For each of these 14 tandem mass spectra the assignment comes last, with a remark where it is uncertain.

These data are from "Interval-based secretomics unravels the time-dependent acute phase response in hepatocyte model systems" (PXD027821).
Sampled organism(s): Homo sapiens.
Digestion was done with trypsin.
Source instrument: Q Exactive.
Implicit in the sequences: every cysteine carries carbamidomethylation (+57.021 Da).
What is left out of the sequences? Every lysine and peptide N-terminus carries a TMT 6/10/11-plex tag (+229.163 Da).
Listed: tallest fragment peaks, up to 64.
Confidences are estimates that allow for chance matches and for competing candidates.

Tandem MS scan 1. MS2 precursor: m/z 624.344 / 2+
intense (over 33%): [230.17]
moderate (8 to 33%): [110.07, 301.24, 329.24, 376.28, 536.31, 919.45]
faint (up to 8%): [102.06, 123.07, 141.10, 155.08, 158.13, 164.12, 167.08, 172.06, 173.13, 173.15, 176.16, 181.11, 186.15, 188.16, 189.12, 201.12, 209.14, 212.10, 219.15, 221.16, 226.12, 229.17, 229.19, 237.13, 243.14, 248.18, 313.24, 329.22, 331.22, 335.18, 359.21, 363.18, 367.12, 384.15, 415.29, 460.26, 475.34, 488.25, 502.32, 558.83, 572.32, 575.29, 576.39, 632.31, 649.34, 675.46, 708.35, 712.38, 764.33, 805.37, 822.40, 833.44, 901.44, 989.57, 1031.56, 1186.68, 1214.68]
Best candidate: VPNGDCK
Confidence: 98%
Elemental formula: C47[13C]8H92N12[15N]2O16S | Share of listed intensity explained: 57% | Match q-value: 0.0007 | Protein match: Angio-associated migratory cell protein (AAMP, Q13685)
Fragment matches: 376.28 y1 | 536.31 y2 | 708.35 y4 | 822.40 y5 | 919.45 y6 | 329.24 b1 | 712.38 b5 | 805.37 y5-NH3 | 901.44 y6-H2O | 301.24 a1 | 384.15 int. PNGD | 230.17 whole tag

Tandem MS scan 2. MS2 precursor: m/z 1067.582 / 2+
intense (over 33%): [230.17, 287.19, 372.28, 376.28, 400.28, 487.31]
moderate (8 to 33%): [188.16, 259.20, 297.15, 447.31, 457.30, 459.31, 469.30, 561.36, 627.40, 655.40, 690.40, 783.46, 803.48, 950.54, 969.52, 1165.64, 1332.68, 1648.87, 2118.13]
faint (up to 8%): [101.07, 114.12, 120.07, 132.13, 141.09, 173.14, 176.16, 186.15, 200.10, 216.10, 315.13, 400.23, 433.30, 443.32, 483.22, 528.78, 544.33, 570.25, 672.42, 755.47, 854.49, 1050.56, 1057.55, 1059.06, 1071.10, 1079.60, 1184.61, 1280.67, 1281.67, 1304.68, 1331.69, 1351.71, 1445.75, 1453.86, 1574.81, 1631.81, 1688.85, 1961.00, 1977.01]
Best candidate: GLSPAQADSQFLENAK
Confidence: 99%
Elemental formula: C88[13C]8H154N22[15N]2O30 | Share of listed intensity explained: 81% | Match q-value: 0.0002 | Protein match: Band 4.1-like protein 2 (EPB41L2, O43491)
Fragment matches: 376.28 y1 | 447.31 y2 | 561.36 y3 | 690.40 y4 | 803.48 y5 | 950.54 y6 | 1165.64 y8 | 1280.67 y9 | 1351.71 y10 | 287.19 b1 | 400.28 b2 | 487.31 b3 | 655.40 b5 | 783.46 b6 | 854.49 b7 | 969.52 b8 | 1184.61 b10 | 1331.69 b11 | 544.33 y3-NH3 | 469.30 b3-H2O | 259.20 a1 | 372.28 a2 | 459.31 a3 | 627.40 a5 | 1059.06 p-NH3++ | 200.10 int. AQ | 216.10 int. SQ | 297.15 int. PAQ | 315.13 int. QAD | 483.22 int. PAQAD | 570.25 int. PAQADS | 101.07 Q immonium | 230.17 whole tag

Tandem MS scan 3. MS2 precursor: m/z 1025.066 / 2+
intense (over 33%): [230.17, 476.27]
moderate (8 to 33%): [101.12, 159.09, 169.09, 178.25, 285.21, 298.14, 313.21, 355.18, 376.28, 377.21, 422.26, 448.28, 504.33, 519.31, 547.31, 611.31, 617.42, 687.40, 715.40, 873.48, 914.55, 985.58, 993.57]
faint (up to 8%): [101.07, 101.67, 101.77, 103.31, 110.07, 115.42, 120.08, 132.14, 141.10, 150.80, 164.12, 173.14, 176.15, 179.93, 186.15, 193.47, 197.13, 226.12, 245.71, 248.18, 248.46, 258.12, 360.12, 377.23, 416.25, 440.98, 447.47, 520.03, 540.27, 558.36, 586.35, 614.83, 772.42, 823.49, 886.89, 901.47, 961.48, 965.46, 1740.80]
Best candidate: M[Oxidation]YAPAWVAPEALQK
Confidence: 99%
Elemental formula: C90[13C]8H151N19[15N]2O24S | Share of listed intensity explained: 44% | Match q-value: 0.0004 | Protein match: Scaffold protein ILK (ILK, Q13418)
Fragment matches: 376.28 y1 | 504.33 y2 | 617.42 y3 | 914.55 y6 | 985.58 y7 | 377.21 b1 | 540.27 b2 | 611.31 b3 | 965.46 b6 | 476.27 b2-CH4SO | 547.31 b3-CH4SO | 715.40 b5-CH4SO | 901.47 b6-CH4SO | 230.17 whole tag

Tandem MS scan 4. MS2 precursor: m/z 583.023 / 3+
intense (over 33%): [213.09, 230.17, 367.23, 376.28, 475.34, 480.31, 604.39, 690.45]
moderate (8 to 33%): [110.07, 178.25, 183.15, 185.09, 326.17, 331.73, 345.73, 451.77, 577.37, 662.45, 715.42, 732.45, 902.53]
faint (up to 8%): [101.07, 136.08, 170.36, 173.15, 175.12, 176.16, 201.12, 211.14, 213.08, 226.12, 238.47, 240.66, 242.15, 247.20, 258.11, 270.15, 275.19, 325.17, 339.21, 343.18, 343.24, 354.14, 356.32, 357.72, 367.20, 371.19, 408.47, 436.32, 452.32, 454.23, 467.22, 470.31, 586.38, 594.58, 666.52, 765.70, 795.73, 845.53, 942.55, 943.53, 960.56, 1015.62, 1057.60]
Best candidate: HLPLPDLQEVK
Confidence: 99%
Elemental formula: C75[13C]8H137N17[15N]2O21 | Share of listed intensity explained: 85% | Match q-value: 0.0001 | Protein match: Beta-ureidopropionase (UPB1, Q9UBR1)
Fragment matches: 376.28 y1 | 475.34 y2 | 604.39 y3 | 732.45 y4 | 845.53 y5 | 960.56 y6 | 1057.60 y7 | 367.23 b1 | 480.31 b2 | 240.66 b2++ | 577.37 b3 | 690.45 b4 | 345.73 b4++ | 902.53 b6 | 451.77 b6++ | 1015.62 b7 | 586.38 y3-H2O | 715.42 y4-NH3 | 357.72 y4-H2O++ | 942.55 y6-H2O | 943.53 y6-NH3 | 452.32 a2 | 662.45 a4 | 183.15 int. LP-CO | 185.09 int. PD-CO | 211.14 int. LP | 213.09 int. PD | 242.15 int. LQ | 258.11 int. QE | 326.17 int. LPD | 371.19 int. LQE | 454.23 int. PDLQ | 101.07 Q immonium | 110.07 H immonium | 230.17 whole tag

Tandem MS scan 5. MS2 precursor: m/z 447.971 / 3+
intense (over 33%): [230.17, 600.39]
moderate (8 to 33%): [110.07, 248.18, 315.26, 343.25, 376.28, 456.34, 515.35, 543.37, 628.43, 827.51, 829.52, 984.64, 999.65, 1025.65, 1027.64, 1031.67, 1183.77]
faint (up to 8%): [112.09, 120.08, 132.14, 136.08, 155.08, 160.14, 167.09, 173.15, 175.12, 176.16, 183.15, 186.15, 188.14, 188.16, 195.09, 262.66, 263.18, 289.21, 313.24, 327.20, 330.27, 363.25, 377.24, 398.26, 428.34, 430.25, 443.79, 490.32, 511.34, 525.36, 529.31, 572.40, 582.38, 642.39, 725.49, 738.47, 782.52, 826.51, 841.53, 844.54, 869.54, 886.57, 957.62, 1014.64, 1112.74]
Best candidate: LISGPIRK
Confidence: 99%
Elemental formula: C56[13C]8H114N14[15N]2O14 | Share of listed intensity explained: 51% | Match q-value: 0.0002 | Protein match: Intersectin-1 (ITSN1, Q15811)
Fragment matches: 376.28 y1 | 886.57 y6 | 443.79 y6++ | 999.65 y7 | 343.25 b1 | 456.34 b2 | 543.37 b3 | 600.39 b4 | 515.35 y2-NH3 | 628.43 y3-NH3 | 725.49 y4-NH3 | 363.25 y4-NH3++ | 869.54 y6-NH3 | 525.36 b3-H2O | 582.38 b4-H2O | 315.26 a1 | 428.34 a2 | 572.40 a4 | 112.09 R-NH3 immonium | 230.17 whole tag

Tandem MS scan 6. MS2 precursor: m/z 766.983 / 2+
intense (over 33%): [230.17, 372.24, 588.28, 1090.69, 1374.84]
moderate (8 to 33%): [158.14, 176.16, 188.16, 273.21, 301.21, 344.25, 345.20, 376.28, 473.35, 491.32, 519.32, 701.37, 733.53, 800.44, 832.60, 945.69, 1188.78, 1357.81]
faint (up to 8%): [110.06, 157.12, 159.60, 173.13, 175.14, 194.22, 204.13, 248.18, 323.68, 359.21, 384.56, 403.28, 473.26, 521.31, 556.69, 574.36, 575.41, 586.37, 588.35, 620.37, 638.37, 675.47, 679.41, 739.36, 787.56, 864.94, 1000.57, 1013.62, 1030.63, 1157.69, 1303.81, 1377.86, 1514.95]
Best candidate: DQDIVKK
Confidence: 99%
Elemental formula: C60[13C]12H124N13[15N]3O19 | Share of listed intensity explained: 47% | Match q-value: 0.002 | Protein match: Tumor necrosis factor receptor superfamily member 11B (TNFRSF11B, O00300)
Fragment matches: 376.28 y1 | 733.53 y2 | 832.60 y3 | 945.69 y4 | 473.35 y4++ | 1188.78 y6 | 345.20 b1 | 473.26 b2 | 588.28 b3 | 701.37 b4 | 800.44 b5 | 1157.69 b6 | 586.37 y6-NH3++ | 230.17 whole tag

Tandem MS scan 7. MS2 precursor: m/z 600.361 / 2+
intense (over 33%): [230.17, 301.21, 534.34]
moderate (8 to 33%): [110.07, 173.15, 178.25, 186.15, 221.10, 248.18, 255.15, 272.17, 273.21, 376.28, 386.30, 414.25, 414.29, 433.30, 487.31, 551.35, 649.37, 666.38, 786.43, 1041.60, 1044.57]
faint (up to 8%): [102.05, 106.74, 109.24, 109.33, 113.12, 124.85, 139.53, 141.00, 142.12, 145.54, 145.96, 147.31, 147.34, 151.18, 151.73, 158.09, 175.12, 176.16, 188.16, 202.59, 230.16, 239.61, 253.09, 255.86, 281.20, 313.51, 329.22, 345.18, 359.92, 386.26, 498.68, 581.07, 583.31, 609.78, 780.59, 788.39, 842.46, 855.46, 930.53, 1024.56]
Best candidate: ALHDTGK
Confidence: 99%
Elemental formula: C47[13C]8H92N12[15N]2O15 | Share of listed intensity explained: 49% | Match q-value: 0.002 | Protein match: Egl nine homolog 1 (EGLN1, Q9GZT9)
Fragment matches: 376.28 y1 | 433.30 y2 | 534.34 y3 | 649.37 y4 | 786.43 y5 | 301.21 b1 | 414.29 b2 | 551.35 b3 | 666.38 b4 | 273.21 a1 | 386.30 a2 | 110.07 H immonium | 230.17 whole tag

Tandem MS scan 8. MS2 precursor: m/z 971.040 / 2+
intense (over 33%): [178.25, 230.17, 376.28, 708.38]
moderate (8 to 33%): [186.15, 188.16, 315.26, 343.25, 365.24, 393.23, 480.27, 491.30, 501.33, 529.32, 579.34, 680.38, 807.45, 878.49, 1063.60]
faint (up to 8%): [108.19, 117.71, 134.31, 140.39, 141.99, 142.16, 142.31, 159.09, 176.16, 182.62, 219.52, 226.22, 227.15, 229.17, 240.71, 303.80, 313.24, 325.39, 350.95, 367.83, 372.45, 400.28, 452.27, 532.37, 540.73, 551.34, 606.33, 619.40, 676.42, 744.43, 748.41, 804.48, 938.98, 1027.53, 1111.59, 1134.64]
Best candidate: YSVEVAASTGAGSGVK
Confidence: 99%
Elemental formula: C79[13C]8H143N19[15N]2O28 | Share of listed intensity explained: 56% | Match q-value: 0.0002 | Protein match: Roundabout homolog 1 (ROBO1, Q9Y6N7)
Fragment matches: 376.28 y1 | 532.37 y3 | 619.40 y4 | 676.42 y5 | 804.48 y7 | 1063.60 y10 | 1134.64 y11 | 393.23 b1 | 480.27 b2 | 579.34 b3 | 708.38 b4 | 807.45 b5 | 878.49 b6 | 365.24 a1 | 452.27 a2 | 551.34 a3 | 680.38 a4 | 230.17 whole tag

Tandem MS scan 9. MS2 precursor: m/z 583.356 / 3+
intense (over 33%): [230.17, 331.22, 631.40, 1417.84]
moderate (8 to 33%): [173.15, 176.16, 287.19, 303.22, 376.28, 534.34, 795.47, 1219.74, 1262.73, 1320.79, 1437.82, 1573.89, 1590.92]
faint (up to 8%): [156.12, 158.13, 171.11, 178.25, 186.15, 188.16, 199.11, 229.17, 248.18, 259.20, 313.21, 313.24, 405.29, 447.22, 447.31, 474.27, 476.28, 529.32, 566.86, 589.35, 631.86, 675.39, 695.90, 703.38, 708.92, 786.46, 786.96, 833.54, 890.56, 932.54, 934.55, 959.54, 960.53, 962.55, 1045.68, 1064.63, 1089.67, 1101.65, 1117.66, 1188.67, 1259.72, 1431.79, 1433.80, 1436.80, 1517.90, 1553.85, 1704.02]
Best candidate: TPTSSGKPSAK
Confidence: 99%
Elemental formula: C68[13C]12H137N16[15N]3O23 | Share of listed intensity explained: 58% | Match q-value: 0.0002 | Protein match: DNA topoisomerase 2-beta (TOP2B, Q02880)
Fragment matches: 376.28 y1 | 447.31 y2 | 534.34 y3 | 631.40 y4 | 1045.68 y6 | 566.86 y7++ | 1219.74 y8 | 1320.79 y9 | 1417.84 y10 | 331.22 b1 | 529.32 b3 | 703.38 b5 | 1117.66 b7 | 303.22 a1 | 675.39 a5 | 1089.67 a7 | 589.35 int. SSGK | 230.17 whole tag

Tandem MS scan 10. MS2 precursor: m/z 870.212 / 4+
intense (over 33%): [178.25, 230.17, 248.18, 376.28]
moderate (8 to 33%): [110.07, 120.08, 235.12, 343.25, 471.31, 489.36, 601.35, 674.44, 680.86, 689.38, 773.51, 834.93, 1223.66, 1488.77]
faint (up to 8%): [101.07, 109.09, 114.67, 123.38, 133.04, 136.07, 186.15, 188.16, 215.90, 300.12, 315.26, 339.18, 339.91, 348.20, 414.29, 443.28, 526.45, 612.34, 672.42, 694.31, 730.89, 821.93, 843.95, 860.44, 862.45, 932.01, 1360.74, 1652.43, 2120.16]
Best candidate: IQHSITAQDHQPTPDSCIISM[Oxidation]VVGQLK
Confidence: 90%
Elemental formula: C144[13C]8H251N39[15N]2O47S2 | Share of listed intensity explained: 51% | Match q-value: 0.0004 | Protein match: Nuclear transport factor 2 (NUTF2, P61970)
Fragment matches: 376.28 y1 | 489.36 y2 | 674.44 y4 | 773.51 y5 | 343.25 b1 | 471.31 b2 | 348.20 b4++ | 1223.66 b9 | 612.34 b9++ | 1360.74 b10 | 680.86 b10++ | 1488.77 b11 | 843.95 b13++ | 834.93 b13-H2O++ | 315.26 a1 | 300.12 int. PDS | 110.07 H immonium | 230.17 whole tag

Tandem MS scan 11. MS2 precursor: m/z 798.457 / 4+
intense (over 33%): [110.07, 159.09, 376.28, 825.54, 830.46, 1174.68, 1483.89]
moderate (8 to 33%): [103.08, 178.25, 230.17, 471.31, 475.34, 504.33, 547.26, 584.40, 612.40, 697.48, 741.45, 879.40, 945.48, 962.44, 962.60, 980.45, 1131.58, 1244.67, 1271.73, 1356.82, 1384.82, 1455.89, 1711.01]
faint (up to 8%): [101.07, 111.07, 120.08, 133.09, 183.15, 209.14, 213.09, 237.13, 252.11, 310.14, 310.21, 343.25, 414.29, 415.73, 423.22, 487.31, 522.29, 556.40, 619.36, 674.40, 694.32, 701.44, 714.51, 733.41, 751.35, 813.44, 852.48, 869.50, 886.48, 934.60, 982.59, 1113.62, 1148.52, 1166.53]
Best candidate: LAGLLQHPDPIVINHVISVDPNDQK
Confidence: 99%
Elemental formula: C138[13C]8H238N36[15N]2O41 | Share of listed intensity explained: 73% | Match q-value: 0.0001 | Protein match: SWI/SNF-related matrix-associated actin-dependent regulator of chromatin subfamily D member 2 (SMARCD2, Q92925)
Fragment matches: 376.28 y1 | 504.33 y2 | 619.36 y3 | 733.41 y4 | 830.46 y5 | 415.73 y5++ | 945.48 y6 | 1131.58 y8 | 1244.67 y9 | 343.25 b1 | 414.29 b2 | 471.31 b3 | 584.40 b4 | 697.48 b5 | 825.54 b6 | 962.60 b7 | 1174.68 b9 | 1271.73 b10 | 1384.82 b11 | 1483.89 b12 | 1711.01 b14 | 487.31 y2-NH3 | 813.44 y5-NH3 | 556.40 a4 | 934.60 a7 | 1356.82 a11 | 1455.89 a12 | 209.14 int. HV-CO | 213.09 int. PD | 237.13 int. HV | 252.11 int. NH | 310.14 int. PDP | 310.21 int. PIV | 423.22 int. PDPI | 522.29 int. PDPIV | 674.40 int. PIVINH | 110.07 H immonium | 230.17 whole tag

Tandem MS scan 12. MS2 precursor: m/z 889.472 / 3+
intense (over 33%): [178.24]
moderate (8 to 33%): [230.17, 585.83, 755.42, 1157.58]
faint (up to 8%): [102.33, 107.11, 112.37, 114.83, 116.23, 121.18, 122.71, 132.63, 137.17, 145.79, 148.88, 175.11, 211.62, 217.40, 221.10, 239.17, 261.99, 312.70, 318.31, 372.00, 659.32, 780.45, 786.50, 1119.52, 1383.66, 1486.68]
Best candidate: GGGEEPGKLPEPAEEESQVLR
Confidence: 60%
Fragment matches: 1157.58 y10 | 1383.66 y12 | 659.32 b5 | 585.83 b8++ | 755.42 b11++ | 230.17 whole tag

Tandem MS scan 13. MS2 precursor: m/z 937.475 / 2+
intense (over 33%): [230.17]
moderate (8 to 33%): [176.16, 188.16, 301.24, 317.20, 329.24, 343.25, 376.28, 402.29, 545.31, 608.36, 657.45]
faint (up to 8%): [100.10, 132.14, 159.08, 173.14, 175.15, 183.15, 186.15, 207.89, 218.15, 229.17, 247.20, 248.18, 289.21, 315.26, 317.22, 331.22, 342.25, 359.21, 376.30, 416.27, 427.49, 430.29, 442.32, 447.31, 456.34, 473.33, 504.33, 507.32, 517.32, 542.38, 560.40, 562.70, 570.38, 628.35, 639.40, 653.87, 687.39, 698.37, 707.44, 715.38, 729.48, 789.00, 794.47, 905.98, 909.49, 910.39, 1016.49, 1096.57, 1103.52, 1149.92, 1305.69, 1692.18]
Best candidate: SIDM[Oxidation]SWDSVTMK
Confidence: 99%
Elemental formula: C75[13C]8H134N16[15N]2O26S2 | Share of listed intensity explained: 57% | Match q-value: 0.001 | Protein match: Poly(U)-binding-splicing factor PUF60 (PUF60, Q9UHX1)
Fragment matches: 376.28 y1 | 507.32 y2 | 608.36 y3 | 707.44 y4 | 794.47 y5 | 909.49 y6 | 317.20 b1 | 430.29 b2 | 545.31 b3 | 628.35 b4-CH4SO | 715.38 b5-CH4SO | 1016.49 b7-CH4SO | 1103.52 b8-CH4SO | 289.21 a1 | 402.29 a2 | 517.32 a3 | 230.17 whole tag

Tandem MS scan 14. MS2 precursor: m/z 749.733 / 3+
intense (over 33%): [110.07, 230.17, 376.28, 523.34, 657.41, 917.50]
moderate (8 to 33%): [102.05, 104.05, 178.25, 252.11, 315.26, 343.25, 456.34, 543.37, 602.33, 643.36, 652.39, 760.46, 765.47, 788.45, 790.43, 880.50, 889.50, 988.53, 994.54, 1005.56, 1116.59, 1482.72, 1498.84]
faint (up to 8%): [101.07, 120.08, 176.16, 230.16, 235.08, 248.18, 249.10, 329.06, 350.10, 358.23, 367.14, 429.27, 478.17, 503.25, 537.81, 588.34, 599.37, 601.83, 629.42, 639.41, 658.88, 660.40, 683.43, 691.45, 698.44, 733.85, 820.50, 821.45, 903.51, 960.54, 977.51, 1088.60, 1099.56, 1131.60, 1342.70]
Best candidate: LLSNMEAQHNDLEFK
Confidence: 99%
Elemental formula: C93[13C]8H161N23[15N]2O30S | Share of listed intensity explained: 78% | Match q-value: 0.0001 | Protein match: Golgin subfamily A member 4 (GOLGA4, Q13439)
Fragment matches: 376.28 y1 | 523.34 y2 | 652.39 y3 | 765.47 y4 | 880.50 y5 | 994.54 y6 | 1131.60 y7 | 343.25 b1 | 456.34 b2 | 543.37 b3 | 657.41 b4 | 788.45 b5 | 917.50 b6 | 988.53 b7 | 1116.59 b8 | 1482.72 b11 | 977.51 y6-NH3 | 639.41 b4-H2O | 1099.56 b8-NH3 | 315.26 a1 | 629.42 a4 | 760.46 a5 | 889.50 a6 | 960.54 a7 | 1088.60 a8 | 252.11 int. HN | 367.14 int. HND | 101.07 Q immonium | 102.05 E immonium | 104.05 M immonium | 110.07 H immonium | 120.08 F immonium | 230.17 whole tag